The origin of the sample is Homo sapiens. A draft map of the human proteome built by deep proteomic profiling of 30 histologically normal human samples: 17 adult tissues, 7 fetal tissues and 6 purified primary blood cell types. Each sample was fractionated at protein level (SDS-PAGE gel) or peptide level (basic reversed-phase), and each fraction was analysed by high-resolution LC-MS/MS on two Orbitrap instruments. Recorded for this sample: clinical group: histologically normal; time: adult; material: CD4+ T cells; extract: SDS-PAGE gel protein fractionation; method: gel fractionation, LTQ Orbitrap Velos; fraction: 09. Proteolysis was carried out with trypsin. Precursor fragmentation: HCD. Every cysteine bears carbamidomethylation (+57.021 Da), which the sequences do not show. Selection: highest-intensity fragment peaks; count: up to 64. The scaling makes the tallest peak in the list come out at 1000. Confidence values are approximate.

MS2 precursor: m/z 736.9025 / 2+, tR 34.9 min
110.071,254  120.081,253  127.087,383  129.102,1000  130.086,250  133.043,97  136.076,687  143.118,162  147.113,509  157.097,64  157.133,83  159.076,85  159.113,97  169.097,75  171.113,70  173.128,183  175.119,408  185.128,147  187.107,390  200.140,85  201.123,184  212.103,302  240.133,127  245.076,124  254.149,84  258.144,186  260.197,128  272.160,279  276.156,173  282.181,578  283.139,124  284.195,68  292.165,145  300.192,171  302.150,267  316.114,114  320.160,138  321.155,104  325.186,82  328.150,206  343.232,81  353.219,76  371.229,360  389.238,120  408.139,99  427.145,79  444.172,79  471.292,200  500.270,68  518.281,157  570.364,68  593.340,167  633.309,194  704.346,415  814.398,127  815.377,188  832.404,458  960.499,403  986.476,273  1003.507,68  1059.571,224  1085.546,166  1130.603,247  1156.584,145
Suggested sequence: VSIAVK[Carbamyl]QADEIEK (confidence 0.65) or [Carbamyl]-VSIAVKQADEIEK (confidence 0.35)
Source protein: Actin-related protein 2/3 complex subunit 4 (ARPC4, P59998); Measured neutral mass: 1471.790 Da
Matched peaks for the first candidate: y1 (147.113), y2 (276.156), y3 (389.238), y4 (518.281), y5 (633.309), y6 (704.346), y7 (832.404), y8 (1003.507), b2 (187.107), b3 (300.192), b4 (371.229), y1-H2O (129.102), y1-NH3 (130.086), y2-H2O (258.144), y4-H2O (500.270), y7-H2O (814.398), y7-NH3 (815.377), y8-NH3 (986.476), y9-NH3 (1085.546), y10-NH3 (1156.584), b2-H2O (169.097), b3-H2O (282.181), b4-H2O (353.219), a2 (159.113), a4 (343.232), internal-SIA-H2O (254.149), internal-SIA (272.160), internal-IAV (284.195), internal-ADE (316.114), internal-QADE (444.172)